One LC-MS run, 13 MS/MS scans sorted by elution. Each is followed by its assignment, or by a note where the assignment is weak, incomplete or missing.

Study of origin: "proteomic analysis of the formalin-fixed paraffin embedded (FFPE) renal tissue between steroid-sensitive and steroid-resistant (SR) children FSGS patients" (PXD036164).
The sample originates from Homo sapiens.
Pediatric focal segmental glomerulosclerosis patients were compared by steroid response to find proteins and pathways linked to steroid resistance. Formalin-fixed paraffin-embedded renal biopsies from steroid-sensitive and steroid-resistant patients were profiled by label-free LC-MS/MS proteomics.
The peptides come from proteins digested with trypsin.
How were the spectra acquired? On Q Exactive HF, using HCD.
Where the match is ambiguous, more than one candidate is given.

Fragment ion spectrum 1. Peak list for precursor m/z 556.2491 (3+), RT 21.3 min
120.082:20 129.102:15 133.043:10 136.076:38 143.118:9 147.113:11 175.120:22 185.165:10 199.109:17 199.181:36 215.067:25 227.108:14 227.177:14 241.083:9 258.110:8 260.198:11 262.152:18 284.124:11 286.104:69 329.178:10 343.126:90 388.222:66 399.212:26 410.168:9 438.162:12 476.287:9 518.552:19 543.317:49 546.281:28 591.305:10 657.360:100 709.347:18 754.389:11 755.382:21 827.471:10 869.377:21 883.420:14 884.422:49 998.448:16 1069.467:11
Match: LPEEEAEC(+57.02)YFHSR (confidence 99%)
Mods: carbamidomethylation on C8
Calculated mass: 1665.7093 Da
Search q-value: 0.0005
Peak annotations: 120.082: immonium F | 133.043: immonium C(cam) | 136.076: immonium Y | 175.120: y1 | 262.152: y2 | 399.212: y3 | 518.552: y12^3 | 546.281: y4 | 709.347: y5 | 869.377: y6 | 1069.467: y8

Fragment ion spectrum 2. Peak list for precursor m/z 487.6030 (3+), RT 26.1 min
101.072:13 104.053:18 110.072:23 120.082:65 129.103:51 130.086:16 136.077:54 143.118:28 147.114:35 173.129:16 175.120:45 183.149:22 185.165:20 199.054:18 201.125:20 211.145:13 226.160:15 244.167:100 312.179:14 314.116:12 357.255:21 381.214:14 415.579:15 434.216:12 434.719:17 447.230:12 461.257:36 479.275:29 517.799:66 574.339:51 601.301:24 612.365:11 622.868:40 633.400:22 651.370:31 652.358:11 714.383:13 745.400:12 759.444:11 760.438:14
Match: (+27.99)-MGPLINRPHLER (confidence 85%); none of these (confidence 15%)
Mods: formylation on the N-terminus
Calculated mass: 1459.7718 Da
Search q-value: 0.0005
Peak annotations: 104.053: immonium M | 110.072: immonium H | 175.120: y1 | 199.054: b2-18 | 314.116: b3 | 415.579: y10^3 | 461.257: y7^2 | 517.799: y8^2 | 574.339: y9^2 | 622.868: y10^2

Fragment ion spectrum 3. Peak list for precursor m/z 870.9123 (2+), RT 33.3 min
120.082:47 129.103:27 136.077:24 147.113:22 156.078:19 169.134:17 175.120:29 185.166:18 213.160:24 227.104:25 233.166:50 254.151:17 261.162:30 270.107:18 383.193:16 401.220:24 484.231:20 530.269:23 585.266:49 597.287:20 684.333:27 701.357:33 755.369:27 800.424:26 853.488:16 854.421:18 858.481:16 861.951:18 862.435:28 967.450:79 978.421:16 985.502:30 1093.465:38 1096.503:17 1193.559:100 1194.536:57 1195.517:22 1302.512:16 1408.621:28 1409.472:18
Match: FLGTEPEPDAVGLDSGH (confidence 99%)
Mods: none
Calculated mass: 1739.8002 Da
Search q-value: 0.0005
Peak annotations: 120.082: immonium F | 156.078: y1 | 227.104: int(EP) | 233.166: a2 | 261.162: b2 | 383.193: int(PDAV) | 401.220: b4-18 | 484.231: y10^2 | 530.269: b5-18 | 585.266: y6 | 597.287: y12^2 | 684.333: y7 | 755.369: y8 | 967.450: y10 | 1096.503: y11 | 1193.559: y12

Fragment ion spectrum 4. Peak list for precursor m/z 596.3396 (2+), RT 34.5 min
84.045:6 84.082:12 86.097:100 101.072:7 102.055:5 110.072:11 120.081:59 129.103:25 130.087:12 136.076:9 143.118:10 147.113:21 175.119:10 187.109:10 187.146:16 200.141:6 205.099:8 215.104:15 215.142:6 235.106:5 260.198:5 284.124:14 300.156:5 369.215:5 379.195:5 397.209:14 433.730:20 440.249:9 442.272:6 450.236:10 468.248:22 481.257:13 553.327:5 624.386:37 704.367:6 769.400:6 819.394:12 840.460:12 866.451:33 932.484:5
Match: no reliable match

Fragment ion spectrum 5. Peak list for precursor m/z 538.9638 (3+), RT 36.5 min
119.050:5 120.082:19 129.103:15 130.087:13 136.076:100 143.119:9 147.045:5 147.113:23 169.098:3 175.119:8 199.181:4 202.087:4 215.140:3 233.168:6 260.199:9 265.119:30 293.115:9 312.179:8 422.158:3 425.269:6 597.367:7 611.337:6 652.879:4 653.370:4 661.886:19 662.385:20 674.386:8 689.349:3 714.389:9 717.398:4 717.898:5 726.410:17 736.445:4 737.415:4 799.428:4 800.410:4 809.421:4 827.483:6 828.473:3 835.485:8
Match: YEEIVK(+14.02)EVSTYIK (confidence 60%); YEEIVKE(+14.02)VSTYIK (confidence 25%); none of these (confidence 15%)
The peaks do not settle the modification site.
Peak annotations (best match): 129.103: y1-18 | 130.087: y1-17 | 136.076: immonium Y | 147.113: y1 | 260.199: y2 | 265.119: a2 | 293.115: b2 | 422.158: b3 | 597.367: y10^2 | 611.337: y5 | 652.879: y11-18^2 | 653.370: y11-17^2 | 661.886: y11^2 | 662.385: y11^2+i | 717.398: y12-18^2 | 717.898: y12-17^2 | 726.410: y12^2

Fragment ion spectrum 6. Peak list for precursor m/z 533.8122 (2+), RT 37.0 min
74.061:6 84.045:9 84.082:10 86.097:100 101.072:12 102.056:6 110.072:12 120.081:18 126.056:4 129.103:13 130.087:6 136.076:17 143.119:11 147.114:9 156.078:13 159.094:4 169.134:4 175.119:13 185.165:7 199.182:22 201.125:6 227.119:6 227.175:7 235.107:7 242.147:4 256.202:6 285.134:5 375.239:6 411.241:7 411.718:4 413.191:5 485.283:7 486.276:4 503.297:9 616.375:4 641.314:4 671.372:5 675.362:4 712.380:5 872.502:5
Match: LIQMAVALAH (confidence 75%); none of these (confidence 25%)
Peak annotations: 84.045: immonium Q-17 | 86.097: immonium L/I | 101.072: immonium Q | 110.072: immonium H | 156.078: y1 | 199.182: a2 | 227.175: b2 | 411.241: y4 | 486.276: b4 | 712.380: y7

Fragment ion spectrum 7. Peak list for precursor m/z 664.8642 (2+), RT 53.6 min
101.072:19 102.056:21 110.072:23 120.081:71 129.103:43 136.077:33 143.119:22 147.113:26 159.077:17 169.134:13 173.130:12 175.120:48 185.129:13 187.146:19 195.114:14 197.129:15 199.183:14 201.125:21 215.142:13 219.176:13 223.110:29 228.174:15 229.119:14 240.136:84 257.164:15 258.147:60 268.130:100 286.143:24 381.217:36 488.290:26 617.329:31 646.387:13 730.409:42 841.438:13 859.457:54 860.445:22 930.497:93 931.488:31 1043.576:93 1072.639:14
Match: E(+57.02)VLAELEALER (confidence 35%); (+57.02)-EVLAELEALER (confidence 20%); none of these (confidence 45%)
The peaks do not settle the modification site.
Peak annotations (best match): 102.056: immonium E | 159.077: a1 | 175.120: y1 | 185.129: int(LA) | 258.147: a2 | 268.130: b2-18 | 286.143: b2 | 381.217: b3-18 | 488.290: y4 | 617.329: y5 | 730.409: y6 | 841.438: b7 | 859.457: y7 | 930.497: y8 | 1043.576: y9

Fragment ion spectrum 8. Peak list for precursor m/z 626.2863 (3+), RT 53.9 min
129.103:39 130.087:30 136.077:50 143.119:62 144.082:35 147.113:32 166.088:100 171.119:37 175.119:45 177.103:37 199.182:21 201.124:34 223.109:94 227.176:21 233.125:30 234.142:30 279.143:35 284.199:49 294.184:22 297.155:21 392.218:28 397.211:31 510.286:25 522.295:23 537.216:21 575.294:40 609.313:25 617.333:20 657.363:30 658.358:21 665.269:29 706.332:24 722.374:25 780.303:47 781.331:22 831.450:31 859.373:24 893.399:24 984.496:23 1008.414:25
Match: (+27.99)-HIPGAAFFDIDQC(+57.02)SDR (confidence 80%); none of these (confidence 20%)
Peak annotations: 175.119: y1 | 279.143: b2 | 537.216: y4 | 575.294: b6 | 665.269: y5 | 722.374: b7 | 780.303: y6 | 893.399: y7 | 1008.414: y8

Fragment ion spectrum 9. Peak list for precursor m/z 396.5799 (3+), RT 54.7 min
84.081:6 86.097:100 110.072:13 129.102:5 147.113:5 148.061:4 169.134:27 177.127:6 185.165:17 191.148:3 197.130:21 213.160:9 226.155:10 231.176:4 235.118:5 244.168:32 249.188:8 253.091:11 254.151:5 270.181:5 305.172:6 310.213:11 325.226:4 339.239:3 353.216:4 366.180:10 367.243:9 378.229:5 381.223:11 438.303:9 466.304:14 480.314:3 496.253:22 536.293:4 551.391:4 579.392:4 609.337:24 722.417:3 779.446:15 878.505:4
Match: PVLVGLLDHPK (confidence 99%)
Mods: none
Calculated mass: 1186.7074 Da
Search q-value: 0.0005
Peak annotations: 84.081: immonium K-17 | 86.097: immonium L/I | 110.072: immonium H | 129.102: y1-18 | 147.113: y1 | 169.134: a2 | 185.165: int(VL-28) | 197.130: b2 | 213.160: int(VL) | 226.155: y2-18 | 235.118: int(HP) | 244.168: y2 | 270.181: int(LVG) | 305.172: y5^2 | 310.213: b3 | 366.180: int(LDH) | 381.223: y3 | 466.304: b5 | 496.253: y4 | 551.391: a6 | 579.392: b6 | 609.337: y5 | 722.417: y6 | 779.446: y7 | 878.505: y8

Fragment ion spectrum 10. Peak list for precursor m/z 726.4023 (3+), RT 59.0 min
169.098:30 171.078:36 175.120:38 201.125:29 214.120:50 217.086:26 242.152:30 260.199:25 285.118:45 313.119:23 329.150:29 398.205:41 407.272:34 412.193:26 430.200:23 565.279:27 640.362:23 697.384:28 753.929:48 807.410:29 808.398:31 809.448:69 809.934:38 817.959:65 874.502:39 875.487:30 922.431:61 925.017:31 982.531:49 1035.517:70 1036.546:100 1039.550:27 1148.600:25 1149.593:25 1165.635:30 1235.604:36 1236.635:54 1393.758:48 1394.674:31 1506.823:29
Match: VNDTIQIDLETGK(+14.02)ITDFIK (confidence 50%); VNDTIQIDLE(+14.02)TGKITDFIK (confidence 20%); VNDTIQIDLETGKITD(+14.02)FIK (confidence 15%); none of these (confidence 15%)
The peaks do not settle the modification site.
Peak annotations (best match): 214.120: b2 | 242.152: int(IQ) | 260.199: y2 | 329.150: b3 | 407.272: y3 | 412.193: b4-18 | 430.200: b4 | 697.384: y12^2 | 753.929: y13^2 | 809.448: y14-17^2 | 817.959: y14^2 | 874.502: y15^2 | 925.017: y16^2 | 982.531: y17^2 | 1039.550: y18^2 | 1148.600: y10-17 | 1165.635: y10 | 1393.758: y12 | 1506.823: y13

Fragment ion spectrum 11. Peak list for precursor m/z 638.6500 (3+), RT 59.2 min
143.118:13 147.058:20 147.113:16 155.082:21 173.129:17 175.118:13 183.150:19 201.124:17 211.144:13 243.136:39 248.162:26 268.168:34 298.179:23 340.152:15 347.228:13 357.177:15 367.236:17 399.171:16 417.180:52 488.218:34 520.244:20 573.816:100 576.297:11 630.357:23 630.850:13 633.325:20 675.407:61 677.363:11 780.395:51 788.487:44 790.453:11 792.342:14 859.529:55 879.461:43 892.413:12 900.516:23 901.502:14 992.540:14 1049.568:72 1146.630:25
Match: no reliable match

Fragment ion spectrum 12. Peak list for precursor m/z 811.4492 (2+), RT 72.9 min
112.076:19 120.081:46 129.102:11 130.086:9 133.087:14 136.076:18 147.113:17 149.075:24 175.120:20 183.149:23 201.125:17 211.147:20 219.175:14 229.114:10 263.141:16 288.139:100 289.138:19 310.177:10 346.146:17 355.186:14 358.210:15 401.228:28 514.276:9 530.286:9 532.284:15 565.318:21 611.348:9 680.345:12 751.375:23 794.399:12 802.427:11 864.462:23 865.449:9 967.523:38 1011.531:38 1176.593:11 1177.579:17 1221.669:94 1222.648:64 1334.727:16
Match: MK(+27.99)LPIFIADAFTAR (confidence 55%); (+27.99)-MKLPIFIADAFTAR (confidence 30%)
The peaks do not settle the modification site.
Peak annotations (best match): 120.081: immonium F | 175.120: y1 | 183.149: int(LP-28) | 211.147: int(LP) | 288.139: b2 | 401.228: b3 | 565.318: y5 | 611.348: b5 | 680.345: y6 | 751.375: y7 | 802.427: precursor-18^2 | 864.462: y8 | 1011.531: y9 | 1221.669: y11 | 1334.727: y12

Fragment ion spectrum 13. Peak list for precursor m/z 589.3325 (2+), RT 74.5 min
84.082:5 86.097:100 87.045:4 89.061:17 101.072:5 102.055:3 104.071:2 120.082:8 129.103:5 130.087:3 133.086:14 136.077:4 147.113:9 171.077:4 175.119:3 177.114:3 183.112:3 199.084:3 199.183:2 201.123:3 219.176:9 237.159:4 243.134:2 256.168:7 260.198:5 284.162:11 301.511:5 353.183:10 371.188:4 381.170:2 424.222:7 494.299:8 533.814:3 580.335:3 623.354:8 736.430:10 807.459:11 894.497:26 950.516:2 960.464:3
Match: (+27.99)-AALSALESFLK (confidence 85%); none of these (confidence 15%)
Mods: formylation on the N-terminus
Calculated mass: 1176.6390 Da
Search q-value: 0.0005
Peak annotations: 84.082: immonium K-17 | 86.097: immonium L/I | 102.055: immonium E | 120.082: immonium F | 129.103: y1-18 | 130.087: y1-17 | 147.113: y1 | 171.077: b2 | 183.112: int(LS-18) | 201.123: int(LS) | 243.134: int(LE) | 256.168: a3 | 260.198: y2 | 284.162: b3 | 353.183: b4-18 | 424.222: b5-18 | 494.299: y4 | 736.430: y6 | 807.459: y7 | 894.497: y8